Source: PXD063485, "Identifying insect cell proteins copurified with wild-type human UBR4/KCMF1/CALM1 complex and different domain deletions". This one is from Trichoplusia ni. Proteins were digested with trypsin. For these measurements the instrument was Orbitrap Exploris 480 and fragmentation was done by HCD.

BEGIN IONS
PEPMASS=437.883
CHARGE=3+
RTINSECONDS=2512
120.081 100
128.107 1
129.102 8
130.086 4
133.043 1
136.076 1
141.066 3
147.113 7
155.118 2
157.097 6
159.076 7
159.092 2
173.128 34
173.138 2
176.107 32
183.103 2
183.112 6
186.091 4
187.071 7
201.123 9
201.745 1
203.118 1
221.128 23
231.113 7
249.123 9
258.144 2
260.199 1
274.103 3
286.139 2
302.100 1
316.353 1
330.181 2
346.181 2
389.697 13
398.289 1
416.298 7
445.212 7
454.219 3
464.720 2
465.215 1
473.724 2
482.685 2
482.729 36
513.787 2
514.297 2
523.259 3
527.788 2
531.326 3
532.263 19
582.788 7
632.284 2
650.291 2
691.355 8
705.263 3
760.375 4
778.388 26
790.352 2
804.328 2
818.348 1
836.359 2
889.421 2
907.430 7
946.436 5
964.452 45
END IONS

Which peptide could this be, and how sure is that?
FTVGESC[+57.0215]DRIK, probability 99%

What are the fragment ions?
imm(F)	120.081
y(1)-18	129.102
y(1)-17	130.086
imm(C(cam))	133.043
y(1)	147.113
int VG	157.097
int GE-28	159.076
int TV-28	173.128
int TV-18	183.112
int GE	187.071
int TV	201.123
a(2)	221.128
b(2)-18	231.113
b(2)	249.123
int TVG	258.144
y(2)	260.199
int GES	274.103
int VGE	286.139
b(3)-18	330.181
y(5)^2	346.181
y(6)^2	389.697
y(3)-18	398.289
y(3)	416.298
y(7)-18^2	445.212
y(7)^2	454.219
y(8)-18^2	473.724
y(8)^2	482.729
y(4)-17	514.297
y(9)-18^2	523.259
y(4)	531.326
y(9)^2	532.263
y(10)^2	582.788
y(5)	691.355
y(6)-18	760.375
y(6)	778.388
y(7)-18	889.421
y(7)	907.430
y(8)-18	946.436
y(8)	964.452

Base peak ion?
The ion at m/z 120.081 is imm(F), corresponding to the immonium ion of phenylalanine.

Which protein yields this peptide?
Transducin-like enhancer protein 3-B (LOC113506557, A0A7E5WWG4), residues 34 to 44.

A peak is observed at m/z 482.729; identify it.
Ion: y(8)^2. m/z: 482.729. Corresponds to the last 8 residues (GESCDRIK), charge 2+.